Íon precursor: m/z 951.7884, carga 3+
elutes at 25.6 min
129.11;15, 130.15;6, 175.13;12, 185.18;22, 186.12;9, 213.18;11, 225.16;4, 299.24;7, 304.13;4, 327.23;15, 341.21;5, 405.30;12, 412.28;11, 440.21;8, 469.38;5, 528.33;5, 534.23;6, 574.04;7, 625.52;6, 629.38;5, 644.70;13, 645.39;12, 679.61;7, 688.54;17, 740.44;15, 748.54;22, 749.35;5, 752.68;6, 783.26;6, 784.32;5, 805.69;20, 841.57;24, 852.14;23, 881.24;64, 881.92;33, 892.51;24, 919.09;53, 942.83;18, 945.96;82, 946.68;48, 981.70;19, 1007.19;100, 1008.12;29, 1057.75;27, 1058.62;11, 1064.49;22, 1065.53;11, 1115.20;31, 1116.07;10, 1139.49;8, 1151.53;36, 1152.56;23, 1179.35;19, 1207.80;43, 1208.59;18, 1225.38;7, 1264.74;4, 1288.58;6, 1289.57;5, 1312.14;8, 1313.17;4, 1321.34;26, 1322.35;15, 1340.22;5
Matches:
* VLGGLGKDTPPQGEESHSGDGSTLETER: 99%
Modified residues: none; Formula: C117H189N35O48; Intensity explained: 74%; Backbone bonds with an ion: 18 of 27; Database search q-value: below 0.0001; Protein: Condensin complex subunit 2 (Ncaph, Q8C156); Taxon: Mus musculus; Neutral mass: 2852.343 Da
Fragment assignments: y1 at 175.13, a2 at 185.18, b2 at 213.18, a4 at 299.24, y2 at 304.13, b4 at 327.23, y3 at 405.30, a5 or b9-H2O++ at 412.28, b5 at 440.21, a6 at 469.38, y4 at 534.23, b7 at 625.52, y5-H2O at 629.38, y13++ at 688.54, b8 at 740.44, y6 at 748.54, y6 13C at 749.35, y23+++ at 805.69, b9 at 841.57, b17++ at 852.14, y26+++ at 881.24, y8 at 892.51, y27+++ at 919.09, precursor-H2O+++ at 945.96, b20++ at 981.70, y19++ at 1007.19, y20++ at 1057.75, y10 at 1064.49, y10 13C at 1065.53, y21++ at 1115.20, y11 at 1151.53, y11 13C at 1152.56, y22++ at 1179.35, y23++ at 1207.80, b25++ at 1225.38, y12 at 1288.58, y12 13C at 1289.57, y26-H2O++ at 1312.14, y26++ at 1321.34, b27++ at 1340.22

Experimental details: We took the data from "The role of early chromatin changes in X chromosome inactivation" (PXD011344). Sample from Mus musculus. Experimental condition: strain: TX1072 female embryonic stem cell line or derived clone; material: embryonic stem cell nuclear extract; extract: anti-FLAG immunoprecipitation, on-bead digest. For digestion, trypsin was used. Fragmentation: HCD; instrument: Orbitrap Fusion. Low-resolution MS/MS; allow 0.5 m/z on fragment masses.